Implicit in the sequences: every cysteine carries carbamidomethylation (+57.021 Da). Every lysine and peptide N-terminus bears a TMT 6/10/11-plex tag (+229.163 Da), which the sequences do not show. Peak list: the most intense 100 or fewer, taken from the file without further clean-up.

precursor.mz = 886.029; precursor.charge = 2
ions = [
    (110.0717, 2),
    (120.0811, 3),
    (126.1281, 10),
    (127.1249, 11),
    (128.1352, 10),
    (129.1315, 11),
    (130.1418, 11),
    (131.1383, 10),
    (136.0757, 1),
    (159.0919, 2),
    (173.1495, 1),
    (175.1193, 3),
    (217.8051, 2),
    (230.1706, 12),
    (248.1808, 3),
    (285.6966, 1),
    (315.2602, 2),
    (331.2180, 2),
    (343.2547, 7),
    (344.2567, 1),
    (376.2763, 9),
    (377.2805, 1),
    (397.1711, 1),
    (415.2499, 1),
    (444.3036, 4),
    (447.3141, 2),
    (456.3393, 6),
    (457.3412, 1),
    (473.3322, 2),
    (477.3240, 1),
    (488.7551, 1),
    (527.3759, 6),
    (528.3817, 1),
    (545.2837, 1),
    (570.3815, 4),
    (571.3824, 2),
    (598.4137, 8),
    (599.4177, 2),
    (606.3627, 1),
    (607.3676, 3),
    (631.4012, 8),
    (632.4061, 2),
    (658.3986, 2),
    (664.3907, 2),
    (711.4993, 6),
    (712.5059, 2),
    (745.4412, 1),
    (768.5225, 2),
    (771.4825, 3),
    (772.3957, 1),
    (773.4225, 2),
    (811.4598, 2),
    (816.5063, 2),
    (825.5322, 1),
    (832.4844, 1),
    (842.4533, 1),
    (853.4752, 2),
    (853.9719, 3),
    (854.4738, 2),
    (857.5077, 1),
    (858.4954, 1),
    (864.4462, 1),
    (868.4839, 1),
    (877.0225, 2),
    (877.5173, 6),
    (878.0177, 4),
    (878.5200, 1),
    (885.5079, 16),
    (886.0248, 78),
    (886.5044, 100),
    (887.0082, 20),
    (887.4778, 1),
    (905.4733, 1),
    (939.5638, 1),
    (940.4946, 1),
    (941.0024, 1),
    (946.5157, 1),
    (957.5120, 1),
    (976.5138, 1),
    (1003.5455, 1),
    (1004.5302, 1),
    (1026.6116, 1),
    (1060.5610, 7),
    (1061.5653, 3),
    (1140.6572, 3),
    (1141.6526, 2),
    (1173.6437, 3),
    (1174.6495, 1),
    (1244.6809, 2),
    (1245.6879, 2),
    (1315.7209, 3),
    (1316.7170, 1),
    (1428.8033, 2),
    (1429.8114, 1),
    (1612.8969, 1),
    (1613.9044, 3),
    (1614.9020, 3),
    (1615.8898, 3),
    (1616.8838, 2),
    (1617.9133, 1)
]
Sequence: LLAALGGNSNPSAK (confidence 99%)
PTMs: only the fixed ones; Calculated monoisotopic mass: 1770.0405 Da; Cleavages seen: 11 of 13; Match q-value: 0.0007; Neutral mass: 1770.043 Da; Cleavage: one end was not made by the enzyme; Order not shown by the fragments: N8-S9, P11-S12
Fragment assignments:
- reporter ion, 126.1281
- reporter ion, 127.1249
- reporter ion, 128.1352
- reporter ion, 129.1315
- reporter ion, 130.1418
- reporter ion, 131.1383
- cleaved tag, 230.1706
- a1, 315.2602
- b1, 343.2547
- b1 13C, 344.2567
- y1, 376.2763
- y1 13C, 377.2805
- y2, 447.3141
- b2, 456.3393
- b2 13C, 457.3412
- b3, 527.3759
- b3 13C, 528.3817
- b4, 598.4137
- b4 13C, 599.4177
- y4, 631.4012
- y4 13C, 632.4061
- b5, 711.4993
- b5 13C, 712.5059
- y5, 745.4412
- b6, 768.5225
- precursor-H2O(2+), 877.0225
- precursor-NH3(2+), 877.5173
- precursor-NH3(2+) 13C, 878.0177
- precursor-NH3(2+) 13C2, 878.5200
- precursor(2+), 886.0248
- y7, 946.5157
- y8, 1003.5455
- b9, 1026.6116
- y9, 1060.5610
- y9 13C, 1061.5653
- b10, 1140.6572
- b10 13C, 1141.6526
- y10, 1173.6437
- y10 13C, 1174.6495
- y11, 1244.6809
- y11 13C, 1245.6879
- y12, 1315.7209
- y12 13C, 1316.7170
- y13, 1428.8033
- y13 13C, 1429.8114

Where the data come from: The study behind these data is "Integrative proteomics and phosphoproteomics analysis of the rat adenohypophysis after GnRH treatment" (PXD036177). Biological source: Rattus norvegicus. The sample: material: adenohypophysis; multiplexed conditions: negative control and GnRH (gonadorelin) treated. The protein sample was treated with trypsin for digestion. Instrument: Q Exactive HF; fragmentation: HCD.